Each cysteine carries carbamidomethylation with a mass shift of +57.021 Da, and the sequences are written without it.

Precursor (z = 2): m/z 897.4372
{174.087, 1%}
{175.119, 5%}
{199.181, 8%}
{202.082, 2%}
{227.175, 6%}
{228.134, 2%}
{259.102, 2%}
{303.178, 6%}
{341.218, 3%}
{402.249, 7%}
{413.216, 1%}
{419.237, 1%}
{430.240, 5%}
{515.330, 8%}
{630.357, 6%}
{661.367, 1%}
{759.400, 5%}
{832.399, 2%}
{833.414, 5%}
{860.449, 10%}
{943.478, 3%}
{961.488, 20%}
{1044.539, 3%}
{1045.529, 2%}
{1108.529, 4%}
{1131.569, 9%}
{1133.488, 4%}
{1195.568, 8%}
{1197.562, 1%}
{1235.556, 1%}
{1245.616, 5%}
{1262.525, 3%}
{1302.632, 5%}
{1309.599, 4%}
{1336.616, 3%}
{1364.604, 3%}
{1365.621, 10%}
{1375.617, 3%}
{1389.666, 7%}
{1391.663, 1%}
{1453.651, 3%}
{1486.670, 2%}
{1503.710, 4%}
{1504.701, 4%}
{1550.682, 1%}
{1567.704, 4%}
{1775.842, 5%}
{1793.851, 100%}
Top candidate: ILNSGNSM[+15.9949]TTEDIVQR 99%
PTMs: oxidation on M8; Formula: C72H124N22O29S; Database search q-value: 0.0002; Source protein: ethanolamine-phosphate cytidylyltransferase (LOC113501133, A0A7E5WBC5); Organism: Trichoplusia ni; Observed mass: 1792.860 Da; Residues whose order the peaks leave open: S4-G5
Fragment ions:
y1	175.119
y2	303.178
y3	402.249
y4	515.330
y5	630.357
y6	759.400
y7	860.449
y8	961.488
y9	1108.529
y10	1195.568
y11	1309.599
y13	1453.651
y14	1567.704
b2	227.175
b3	341.218
y8-H2O	943.478
y9-CH4SO	1044.539
y10-CH4SO	1131.569
y11-CH4SO	1245.616
y12-CH4SO	1302.632
y13-CH4SO	1389.666
y14-CH4SO	1503.710
y14-NH3	1550.682
b12-NH3	1262.525
b13-NH3	1375.617
a2	199.181
internal NSG	259.102
y14-CH4SO+i	1504.701

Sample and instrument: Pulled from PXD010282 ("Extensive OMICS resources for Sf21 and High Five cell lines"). The study covers Spodoptera frugiperda and Trichoplusia ni. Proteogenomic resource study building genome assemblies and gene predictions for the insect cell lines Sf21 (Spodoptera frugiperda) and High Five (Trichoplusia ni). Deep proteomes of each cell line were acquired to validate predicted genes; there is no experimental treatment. Experimental condition: strain: High Five; material: cells; extract: tryptic peptides, high pH reversed-phase prefractionated; method: MaxQuant Andromeda peak list, HCD FTMS. Digestion enzyme: trypsin. Fragment m/z values are singly charged equivalents where a charge could be assigned, and as recorded otherwise.